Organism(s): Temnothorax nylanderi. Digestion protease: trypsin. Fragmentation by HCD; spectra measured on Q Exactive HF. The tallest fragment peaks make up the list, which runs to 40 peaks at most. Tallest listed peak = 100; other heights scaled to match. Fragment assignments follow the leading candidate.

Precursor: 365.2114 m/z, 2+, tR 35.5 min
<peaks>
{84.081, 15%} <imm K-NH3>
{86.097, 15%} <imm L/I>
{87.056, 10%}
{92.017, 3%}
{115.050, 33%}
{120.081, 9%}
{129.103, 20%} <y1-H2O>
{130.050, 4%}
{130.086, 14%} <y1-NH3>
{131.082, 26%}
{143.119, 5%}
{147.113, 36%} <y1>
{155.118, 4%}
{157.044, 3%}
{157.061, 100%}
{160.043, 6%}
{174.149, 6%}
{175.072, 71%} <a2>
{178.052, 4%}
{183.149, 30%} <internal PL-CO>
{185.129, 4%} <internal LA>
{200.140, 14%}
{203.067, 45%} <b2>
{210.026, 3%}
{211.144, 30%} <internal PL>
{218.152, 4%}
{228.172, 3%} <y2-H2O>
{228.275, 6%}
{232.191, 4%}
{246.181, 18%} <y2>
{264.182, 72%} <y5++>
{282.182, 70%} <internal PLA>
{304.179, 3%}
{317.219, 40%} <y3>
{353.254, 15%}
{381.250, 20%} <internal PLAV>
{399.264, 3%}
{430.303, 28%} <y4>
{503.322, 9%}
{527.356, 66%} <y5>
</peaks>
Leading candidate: SDPLAVK - 99%
PTMs: none
Molecular formula: C32H56N8O11
Monoisotopic mass: 728.4069 Da
Precursor mass error: +1.9 ppm
Intensity explained: 68%
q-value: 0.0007
Neutral mass: 728.408 Da
Order not fixed by the main ion series: S1-D2